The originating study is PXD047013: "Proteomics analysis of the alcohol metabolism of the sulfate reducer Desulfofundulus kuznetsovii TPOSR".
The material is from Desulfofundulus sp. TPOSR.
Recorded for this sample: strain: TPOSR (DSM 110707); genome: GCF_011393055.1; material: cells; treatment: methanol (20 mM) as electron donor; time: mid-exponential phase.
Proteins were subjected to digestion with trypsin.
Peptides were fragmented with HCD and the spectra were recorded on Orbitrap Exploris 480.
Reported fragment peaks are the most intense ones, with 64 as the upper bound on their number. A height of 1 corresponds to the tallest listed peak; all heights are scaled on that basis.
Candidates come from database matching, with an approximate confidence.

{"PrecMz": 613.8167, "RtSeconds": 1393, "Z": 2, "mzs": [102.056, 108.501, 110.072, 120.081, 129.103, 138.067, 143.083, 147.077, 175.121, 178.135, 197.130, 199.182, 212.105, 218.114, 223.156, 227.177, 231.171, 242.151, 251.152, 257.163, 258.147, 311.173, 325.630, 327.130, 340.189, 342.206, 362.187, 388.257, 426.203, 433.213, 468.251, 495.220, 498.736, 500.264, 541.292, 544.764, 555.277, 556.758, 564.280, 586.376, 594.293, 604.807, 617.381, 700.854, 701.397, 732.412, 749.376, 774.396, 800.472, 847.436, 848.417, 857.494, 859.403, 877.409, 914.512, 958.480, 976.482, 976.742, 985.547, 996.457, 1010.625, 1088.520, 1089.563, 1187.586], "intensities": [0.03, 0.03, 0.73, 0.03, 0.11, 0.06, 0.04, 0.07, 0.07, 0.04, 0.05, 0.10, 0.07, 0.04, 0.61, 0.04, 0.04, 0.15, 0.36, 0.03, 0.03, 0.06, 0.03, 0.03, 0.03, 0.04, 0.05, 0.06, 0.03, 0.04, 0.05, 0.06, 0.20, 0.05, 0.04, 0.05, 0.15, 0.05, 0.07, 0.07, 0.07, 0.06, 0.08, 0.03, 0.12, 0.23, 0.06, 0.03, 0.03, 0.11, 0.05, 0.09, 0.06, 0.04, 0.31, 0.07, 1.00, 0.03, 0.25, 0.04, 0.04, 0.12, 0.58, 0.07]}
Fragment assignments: 231.171 y2+ | 617.381 y5+ | 732.412 y6+ | 847.436 y7+ | 976.482 y8+ | 1089.563 y9+ | 251.152 b2+ | 495.220 b4+ | 433.213 b7++ | 996.457 b8+ | 498.736 b8++ | 555.277 b9++ | 958.480 y8-H2O+ | 362.187 b3-H2O+ | 223.156 a2+ | 604.807 precursor-H2O++ | 102.056 immonium E | 110.072 immonium H
First choice: HIEDDRVMLV (very high, 99%)
Modified residues: none | Molecular formula: C52H87N15O17S | Calculated mass: 1225.6125 Da | Precursor mass error: +5.2 ppm | Explained intensity: 59% | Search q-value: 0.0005 | Peptide ends: one end was not made by the enzyme